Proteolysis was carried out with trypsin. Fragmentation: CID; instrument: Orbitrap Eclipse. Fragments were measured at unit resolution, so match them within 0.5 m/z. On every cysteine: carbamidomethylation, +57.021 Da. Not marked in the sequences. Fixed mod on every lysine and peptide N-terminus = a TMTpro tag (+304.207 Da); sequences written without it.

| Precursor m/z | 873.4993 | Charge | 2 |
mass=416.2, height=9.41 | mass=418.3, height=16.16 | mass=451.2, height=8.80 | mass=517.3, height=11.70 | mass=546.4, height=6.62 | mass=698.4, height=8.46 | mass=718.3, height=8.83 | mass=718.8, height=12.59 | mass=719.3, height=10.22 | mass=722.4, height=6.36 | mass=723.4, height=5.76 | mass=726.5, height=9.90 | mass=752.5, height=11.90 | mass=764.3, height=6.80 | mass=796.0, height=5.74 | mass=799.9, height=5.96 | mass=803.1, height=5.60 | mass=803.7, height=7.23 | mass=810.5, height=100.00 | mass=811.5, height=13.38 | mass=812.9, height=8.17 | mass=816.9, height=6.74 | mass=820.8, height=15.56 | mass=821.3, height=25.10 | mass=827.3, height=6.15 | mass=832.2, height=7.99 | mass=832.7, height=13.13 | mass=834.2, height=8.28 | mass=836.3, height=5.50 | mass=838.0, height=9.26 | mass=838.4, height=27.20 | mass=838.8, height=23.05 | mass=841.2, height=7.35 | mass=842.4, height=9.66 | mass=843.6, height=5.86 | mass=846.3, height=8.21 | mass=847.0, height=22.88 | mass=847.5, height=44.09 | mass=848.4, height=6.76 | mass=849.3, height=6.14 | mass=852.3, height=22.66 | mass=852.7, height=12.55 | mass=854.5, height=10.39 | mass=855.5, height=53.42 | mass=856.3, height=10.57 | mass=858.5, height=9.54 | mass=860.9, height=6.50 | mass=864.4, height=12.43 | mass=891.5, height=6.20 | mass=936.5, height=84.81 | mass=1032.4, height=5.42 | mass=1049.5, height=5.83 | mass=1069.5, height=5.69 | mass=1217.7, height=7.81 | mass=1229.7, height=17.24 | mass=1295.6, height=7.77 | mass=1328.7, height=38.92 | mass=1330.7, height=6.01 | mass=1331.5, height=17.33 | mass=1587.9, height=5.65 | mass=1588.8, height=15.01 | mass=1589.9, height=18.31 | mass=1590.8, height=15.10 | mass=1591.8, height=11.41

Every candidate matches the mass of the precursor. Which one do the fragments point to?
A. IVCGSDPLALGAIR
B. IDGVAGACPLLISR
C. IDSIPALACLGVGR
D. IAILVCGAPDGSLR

Option A, IVCGSDPLALGAIR.

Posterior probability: 99%
Labelled peaks: 416.2 is y4; 418.3 is b1; 517.3 is b2; 810.5 is y8; 811.5 is y8 M+1; 821.3 is b5; 864.4 is parent-H2O++; 936.5 is b6; 1069.5 is y11; 1217.7 is b9; 1229.7 is y12; 1328.7 is y13; 1330.7 is b10